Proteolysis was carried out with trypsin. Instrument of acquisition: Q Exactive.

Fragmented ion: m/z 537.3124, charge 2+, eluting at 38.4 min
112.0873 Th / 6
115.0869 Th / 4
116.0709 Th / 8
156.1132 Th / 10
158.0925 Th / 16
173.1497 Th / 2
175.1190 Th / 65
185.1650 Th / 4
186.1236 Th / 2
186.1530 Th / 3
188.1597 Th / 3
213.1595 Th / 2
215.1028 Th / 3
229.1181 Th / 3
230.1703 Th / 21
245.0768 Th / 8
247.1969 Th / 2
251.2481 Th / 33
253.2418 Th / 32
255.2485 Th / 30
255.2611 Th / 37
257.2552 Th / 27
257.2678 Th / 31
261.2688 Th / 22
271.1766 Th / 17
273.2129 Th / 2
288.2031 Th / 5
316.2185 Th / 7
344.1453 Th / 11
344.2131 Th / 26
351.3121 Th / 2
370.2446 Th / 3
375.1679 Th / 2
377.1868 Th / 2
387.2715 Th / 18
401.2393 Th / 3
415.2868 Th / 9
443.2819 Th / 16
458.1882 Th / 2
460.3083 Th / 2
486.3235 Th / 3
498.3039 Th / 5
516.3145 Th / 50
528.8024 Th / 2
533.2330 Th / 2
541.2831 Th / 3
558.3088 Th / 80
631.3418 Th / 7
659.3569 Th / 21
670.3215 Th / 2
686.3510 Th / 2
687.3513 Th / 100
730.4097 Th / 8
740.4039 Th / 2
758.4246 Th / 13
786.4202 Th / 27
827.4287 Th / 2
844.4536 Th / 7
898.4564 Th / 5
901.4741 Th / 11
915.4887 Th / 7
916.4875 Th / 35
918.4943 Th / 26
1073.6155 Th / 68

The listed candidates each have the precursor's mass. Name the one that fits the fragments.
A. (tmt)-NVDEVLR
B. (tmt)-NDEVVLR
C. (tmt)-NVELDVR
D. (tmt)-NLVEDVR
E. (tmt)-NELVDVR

Final answer: A, (tmt)-NVDEVLR. Matched fragment ions of the b and y series: 11 for A, 7 for B, 5 for C, 3 for D and 3 for E.

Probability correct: 0.99
Fragment ions: 112.09 = imm. R-NH3; 158.09 = y1-NH3; 175.12 = y1; 185.17 = int(VL-CO); 213.16 = int(VL); 215.10 = int(VD); 229.12 = int(EV); 230.17 = whole tag; 245.08 = int(DE); 271.18 = y2-NH3; 288.20 = y2; 316.22 = a1; 344.15 = int(VDE); 344.21 = b1; 370.24 = y3-NH3; 387.27 = y3; 415.29 = a2; 443.28 = b2; 498.30 = y4-H2O; 516.31 = y4; 528.80 = precursor-NH3++; 541.28 = b3-NH3; 558.31 = b3; 631.34 = y5; 659.36 = a4; 670.32 = b4-NH3; 687.35 = b4; 730.41 = y6; 758.42 = a5; 786.42 = b5; 1073.62 = precursor